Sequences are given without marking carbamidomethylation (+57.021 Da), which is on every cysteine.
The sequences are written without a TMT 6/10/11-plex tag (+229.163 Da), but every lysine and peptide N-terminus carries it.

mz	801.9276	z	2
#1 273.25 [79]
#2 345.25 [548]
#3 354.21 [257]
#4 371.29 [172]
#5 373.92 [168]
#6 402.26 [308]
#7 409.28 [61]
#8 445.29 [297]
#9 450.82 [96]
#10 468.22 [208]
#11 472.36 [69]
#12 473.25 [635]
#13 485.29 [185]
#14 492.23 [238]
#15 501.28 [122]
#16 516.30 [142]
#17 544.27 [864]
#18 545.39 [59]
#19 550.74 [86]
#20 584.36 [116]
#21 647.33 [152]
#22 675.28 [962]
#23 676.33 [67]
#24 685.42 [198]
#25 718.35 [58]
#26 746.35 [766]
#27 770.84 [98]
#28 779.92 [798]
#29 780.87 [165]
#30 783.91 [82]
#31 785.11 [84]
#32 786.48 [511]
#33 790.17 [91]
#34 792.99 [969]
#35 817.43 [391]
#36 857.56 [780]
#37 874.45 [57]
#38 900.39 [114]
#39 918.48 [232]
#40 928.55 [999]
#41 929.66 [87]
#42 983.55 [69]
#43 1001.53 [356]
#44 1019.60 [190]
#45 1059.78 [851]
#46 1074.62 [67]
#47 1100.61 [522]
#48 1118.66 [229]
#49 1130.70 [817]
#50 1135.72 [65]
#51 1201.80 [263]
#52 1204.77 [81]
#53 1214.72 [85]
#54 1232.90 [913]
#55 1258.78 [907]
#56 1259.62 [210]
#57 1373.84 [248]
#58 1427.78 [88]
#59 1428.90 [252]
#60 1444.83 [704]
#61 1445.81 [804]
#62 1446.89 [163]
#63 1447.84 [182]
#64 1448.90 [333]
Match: DGAAMAATTVNPVR (99%)
Modifications: only the fixed ones
Chemical formula: C64[13C]4H116N19[15N]O22S
Calculated mass: 1601.8398 Da
Explained intensity: 75%
Bond coverage: 12 of 13
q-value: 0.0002
Taxon: Paratrimastix pyriformis
Observed mass: 1601.841 Da
Fragment annotation:
y3: 371.29
y4: 485.29
y5: 584.36
y6: 685.42
y7: 786.48
y8: 857.56
y9: 928.55
y10: 1059.78
y11: 1130.70
y12: 1201.80
y13: 1258.78
b1: 345.25
b2: 402.26
b3: 473.25
b4: 544.27
b5: 675.28
b6: 746.35
b7: 817.43
b8: 918.48
b9: 1019.60
b10: 1118.66
b11: 1232.90
b13: 1428.90
y3-NH3: 354.21
y4-NH3: 468.22
b8-H2O: 900.39
b9-H2O: 1001.53
b10-H2O: 1100.61
b11-H2O: 1214.72
a3: 445.29
a4: 516.30
a5: 647.33
a6: 718.35
p-H2O^2: 792.99
b4+i: 545.39
b5+i: 676.33
y9+i: 929.66
y13+i: 1259.62

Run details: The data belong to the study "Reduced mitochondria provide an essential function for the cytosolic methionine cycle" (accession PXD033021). The sample analysed here came from Paratrimastix pyriformis. Proteolysis: trypsin. Spectra from Orbitrap Fusion, fragmentation method CID. Fragment m/z values are accurate only to about 0.5.